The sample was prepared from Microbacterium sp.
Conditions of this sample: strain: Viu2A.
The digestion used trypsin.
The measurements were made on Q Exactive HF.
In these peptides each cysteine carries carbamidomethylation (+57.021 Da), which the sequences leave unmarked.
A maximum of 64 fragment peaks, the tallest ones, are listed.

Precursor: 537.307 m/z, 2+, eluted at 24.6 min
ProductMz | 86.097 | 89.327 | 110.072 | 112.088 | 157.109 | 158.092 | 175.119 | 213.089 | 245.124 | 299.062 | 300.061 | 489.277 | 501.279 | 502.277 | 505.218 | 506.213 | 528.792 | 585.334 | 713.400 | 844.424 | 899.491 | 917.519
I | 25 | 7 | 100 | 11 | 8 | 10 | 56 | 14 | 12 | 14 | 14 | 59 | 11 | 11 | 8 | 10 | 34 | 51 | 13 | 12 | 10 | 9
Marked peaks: y4 (489.277), y1 (175.119), b5 (585.334), p-NH3²⁺ (528.792), imm. L/I (86.097), b6 (713.400), y2-NH3 (245.124), imm. R-NH3 (112.088), y1-NH3 (158.092), b8 (899.491), y1-H2O (157.109)
Plausible peptides:
1. RLTVDQVSR | very high
Mods: none; Formula: C44H80N16O15; Explained intensity: 58%; Cleavages seen: 3 of 8; Measured neutral mass: 1072.599 Da